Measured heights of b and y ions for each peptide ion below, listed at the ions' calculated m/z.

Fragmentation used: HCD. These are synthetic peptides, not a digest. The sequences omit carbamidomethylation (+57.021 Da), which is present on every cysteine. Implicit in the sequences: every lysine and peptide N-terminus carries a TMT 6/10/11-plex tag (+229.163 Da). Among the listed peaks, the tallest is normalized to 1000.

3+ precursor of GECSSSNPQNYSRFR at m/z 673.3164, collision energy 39
* {1176.515, 70} [b9]
* {1067.538, 120} [y8]
* {951.404, 1000} [b7]
* {922.415, 310} [b14^2]
* {866.379, 60} [y14^2]
* {848.881, 130} [b13^2]
* {842.427, 180} [y6]
* {837.361, 440} [b6]
* {801.858, 170} [y13^2]
* {750.329, 390} [b5]
* {728.384, 150} [y5]
* {721.842, 140} [y12^2]
* {678.326, 80} [y11^2]
* {663.297, 510} [b4]
* {634.810, 100} [y10^2]
* {591.294, 110} [y9^2]
* {576.265, 310} [b3]
* {534.273, 870} [y8^2]
* {421.717, 60} [y6^2]
* {416.234, 210} [b2]
* {364.696, 80} [y5^2]
* {322.187, 240} [y2]
* {287.192, 130} [b1]
* {175.119, 910} [y1]

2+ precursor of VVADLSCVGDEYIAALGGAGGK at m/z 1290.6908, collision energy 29
* {1967.010, 540} [y18]
* {1905.983, 440} [b16]
* {1792.899, 210} [b15]
* {1766.894, 200} [y16]
* {1721.862, 150} [b14]
* {1650.825, 460} [b13]
* {1537.741, 200} [b12]
* {1507.795, 540} [y14]
* {1374.677, 200} [b11]
* {1335.747, 500} [y12]
* {1245.635, 540} [b10]
* {1073.586, 610} [b8]
* {1043.641, 220} [y10]
* {974.518, 420} [b7]
* {930.557, 620} [y9]
* {859.520, 630} [y8]
* {814.487, 160} [b6]
* {788.483, 550} [y7]
* {727.455, 480} [b5]
* {675.399, 870} [y6]
* {618.377, 140} [y5]
* {614.371, 1000} [b4]
* {499.344, 170} [b3]
* {490.319, 150} [y3]
* {428.307, 420} [b2]
* {376.276, 170} [y1]
* {329.239, 390} [b1]

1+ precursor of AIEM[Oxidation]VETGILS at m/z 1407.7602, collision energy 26
* {1302.718, 880} [b10]
* {1189.634, 1000} [b9]
* {1076.550, 310} [b8]
* {1019.528, 350} [b7]
* {918.480, 360} [b6]
* {789.438, 240} [b5]
* {690.369, 140} [b4]
* {543.334, 140} [b3]
* {414.291, 100} [b2]
* {301.207, 40} [b1]

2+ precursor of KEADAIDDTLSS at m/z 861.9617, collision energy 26
* {1417.757, 30} [b9]
* {1316.710, 40} [b8]
* {1201.683, 30} [b7]
* {1086.656, 50} [b6]
* {973.572, 40} [b5]
* {902.535, 90} [b4]
* {821.389, 10} [y8]
* {809.440, 540} [b11^2]
* {765.924, 830} [b10^2]
* {716.471, 20} [b2]
* {709.382, 1000} [b9^2]
* {658.859, 830} [b8^2]
* {601.345, 480} [b7^2]
* {587.428, 20} [b1]
* {543.832, 130} [b6^2]
* {306.166, 20} [y3]
* {193.082, 50} [y2]

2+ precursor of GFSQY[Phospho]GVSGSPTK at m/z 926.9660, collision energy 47
* {1048.470, 20} [b7]
* {961.552, 30} [y8]
* {949.402, 120} [b6]
* {892.380, 100} [b5]
* {805.462, 160} [y6]
* {718.430, 90} [y5]
* {661.408, 100} [y4]
* {649.351, 450} [b4]
* {574.376, 590} [y3]
* {521.292, 450} [b3]
* {477.323, 160} [y2]
* {434.260, 620} [b2]
* {376.276, 700} [y1]
* {287.192, 1000} [b1]